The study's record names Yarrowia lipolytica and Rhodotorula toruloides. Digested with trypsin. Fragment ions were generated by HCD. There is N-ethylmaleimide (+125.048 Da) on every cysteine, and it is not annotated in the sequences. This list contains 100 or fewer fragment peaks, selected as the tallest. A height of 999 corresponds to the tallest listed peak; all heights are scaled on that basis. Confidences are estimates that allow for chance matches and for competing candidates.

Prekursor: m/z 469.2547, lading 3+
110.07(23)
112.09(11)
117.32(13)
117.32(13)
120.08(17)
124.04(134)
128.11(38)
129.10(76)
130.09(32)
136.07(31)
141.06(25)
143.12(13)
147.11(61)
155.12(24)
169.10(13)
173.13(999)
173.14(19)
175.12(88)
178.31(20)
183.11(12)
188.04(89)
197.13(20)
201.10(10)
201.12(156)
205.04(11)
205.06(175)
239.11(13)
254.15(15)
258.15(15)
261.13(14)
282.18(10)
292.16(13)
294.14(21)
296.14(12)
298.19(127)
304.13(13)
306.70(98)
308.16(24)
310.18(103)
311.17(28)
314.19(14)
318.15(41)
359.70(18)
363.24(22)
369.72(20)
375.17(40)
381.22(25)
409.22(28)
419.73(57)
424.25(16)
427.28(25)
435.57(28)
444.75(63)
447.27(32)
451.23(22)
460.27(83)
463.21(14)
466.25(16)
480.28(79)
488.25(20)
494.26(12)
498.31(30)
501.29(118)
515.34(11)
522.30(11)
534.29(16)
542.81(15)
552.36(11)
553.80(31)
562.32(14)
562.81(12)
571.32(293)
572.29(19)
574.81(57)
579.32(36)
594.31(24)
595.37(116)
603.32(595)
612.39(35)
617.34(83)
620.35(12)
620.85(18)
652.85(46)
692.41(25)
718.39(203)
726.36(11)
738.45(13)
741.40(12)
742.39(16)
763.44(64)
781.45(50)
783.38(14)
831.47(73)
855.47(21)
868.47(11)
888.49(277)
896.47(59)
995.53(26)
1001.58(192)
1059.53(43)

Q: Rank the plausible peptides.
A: TVGM[Oxidation]LGITHGIYK
Estimated confidence: almost certain

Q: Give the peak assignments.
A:
m/z 173.13: a2
m/z 603.32: y11++
m/z 571.32: y11-CH4SO++
m/z 888.49: y8
m/z 718.39: y6
m/z 1001.58: y9
m/z 205.06: internal GM[Oxidation]
m/z 201.12: b2
m/z 501.29: y9++
m/z 310.18: y2
m/z 617.34: y5
m/z 480.28: y4
m/z 129.10: y1-H2O
m/z 831.47: y7
m/z 444.75: y8++
m/z 147.11: y1
m/z 574.81: y10++
m/z 652.85: y12++
m/z 318.15: internal GM[Oxidation]L
m/z 375.17: internal GM[Oxidation]LG
m/z 130.09: y1-NH3
m/z 136.07: immonium Y
m/z 435.57: y12+++
m/z 409.22: internal GITH
m/z 594.31: y11-H2O++
m/z 110.07: immonium H
m/z 359.70: y6++
m/z 620.85: y12-CH4SO++
m/z 542.81: y10-CH4SO++
m/z 258.15: b3
m/z 261.13: internal M[Oxidation]L
m/z 304.13: internal VGM[Oxidation]
m/z 292.16: y2-H2O
m/z 239.11: internal TH
m/z 183.11: b2-H2O
m/z 296.14: internal THG